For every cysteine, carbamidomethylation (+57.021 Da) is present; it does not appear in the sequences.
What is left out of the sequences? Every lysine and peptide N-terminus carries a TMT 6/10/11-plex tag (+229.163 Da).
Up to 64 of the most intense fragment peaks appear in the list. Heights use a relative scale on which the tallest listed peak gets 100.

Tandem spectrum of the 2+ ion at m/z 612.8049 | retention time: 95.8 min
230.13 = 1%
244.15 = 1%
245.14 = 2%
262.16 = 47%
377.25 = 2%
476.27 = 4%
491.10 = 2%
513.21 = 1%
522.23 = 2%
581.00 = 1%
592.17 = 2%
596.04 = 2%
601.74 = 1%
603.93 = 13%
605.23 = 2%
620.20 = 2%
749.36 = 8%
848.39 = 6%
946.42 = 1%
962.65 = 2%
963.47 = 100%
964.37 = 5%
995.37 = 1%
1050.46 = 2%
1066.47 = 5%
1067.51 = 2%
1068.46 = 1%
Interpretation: FNEEVDSR
Confidence in the match: 99%
Modifications: only the fixed ones | Theoretical neutral mass: 1223.5985 Da | Precursor error: -2.7 ppm | Backbone bonds with an ion: 4 of 7 | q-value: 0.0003 | Protein: Complex I assembly factor ACAD9, mitochondrial (Acad9, B1WC61) | Position in protein: 82-89 | Species: Rattus norvegicus | Precursor neutral mass: 1223.595 Da
Peak identities:
262.16  y2
476.27  y4
605.23  y5
620.20  b3
749.36  b4
963.47  b6
1050.46  b7
245.14  y2-NH3
603.93  precursor-H2O²⁺
964.37  b6+i

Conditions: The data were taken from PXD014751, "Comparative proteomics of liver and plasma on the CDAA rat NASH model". Species: Rattus norvegicus. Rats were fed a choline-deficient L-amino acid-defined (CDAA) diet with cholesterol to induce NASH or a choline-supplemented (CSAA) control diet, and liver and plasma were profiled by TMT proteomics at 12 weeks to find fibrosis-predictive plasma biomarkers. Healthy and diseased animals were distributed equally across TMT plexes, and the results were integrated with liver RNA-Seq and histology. Experimental condition: strain: Han Wistar (RjHan:WI); time: 12 weeks on diet; diet: CDAA and CSAA animals mixed in one TMT plex. Protein cleavage by trypsin. Fragmentation by CID; spectra measured on Orbitrap Fusion Lumos. Fragment tolerance: 0.5 m/z.